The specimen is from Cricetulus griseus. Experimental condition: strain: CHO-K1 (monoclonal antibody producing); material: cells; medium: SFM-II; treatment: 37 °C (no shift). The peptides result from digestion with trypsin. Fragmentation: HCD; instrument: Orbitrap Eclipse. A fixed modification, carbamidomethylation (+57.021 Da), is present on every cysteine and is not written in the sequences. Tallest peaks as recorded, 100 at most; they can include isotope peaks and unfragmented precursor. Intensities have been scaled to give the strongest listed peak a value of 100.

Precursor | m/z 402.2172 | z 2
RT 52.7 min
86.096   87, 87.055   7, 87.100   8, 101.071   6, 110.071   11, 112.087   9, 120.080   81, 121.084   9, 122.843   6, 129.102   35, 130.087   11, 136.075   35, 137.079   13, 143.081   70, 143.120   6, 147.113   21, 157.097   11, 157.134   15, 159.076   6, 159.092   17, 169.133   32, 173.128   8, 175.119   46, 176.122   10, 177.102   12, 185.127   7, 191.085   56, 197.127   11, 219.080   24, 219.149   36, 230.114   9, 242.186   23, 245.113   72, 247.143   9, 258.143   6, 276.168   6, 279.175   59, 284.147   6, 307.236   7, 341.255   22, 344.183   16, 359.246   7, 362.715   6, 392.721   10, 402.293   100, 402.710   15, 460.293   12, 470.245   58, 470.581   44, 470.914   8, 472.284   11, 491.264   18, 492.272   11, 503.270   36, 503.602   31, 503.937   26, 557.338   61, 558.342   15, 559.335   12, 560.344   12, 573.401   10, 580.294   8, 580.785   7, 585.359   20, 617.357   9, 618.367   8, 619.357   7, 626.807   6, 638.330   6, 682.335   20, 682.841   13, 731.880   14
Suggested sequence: SMLKVPE
Est. probability: 0.95
PTMs: none
Monoisotopic mass: 802.4259 Da
From protein: Serine hydrolase RBBP9 (Rbbp9, G3GVW2)
Residues the ladder does not order: S1-M2, P6-E7
Peak labels: y2 245.113, y3 344.183, y4 472.284, y5 585.359, b2 219.080, b5 559.335, a2 191.085, internal LKV 341.255, imm. L/I 86.096, imm. L/I isotope 87.100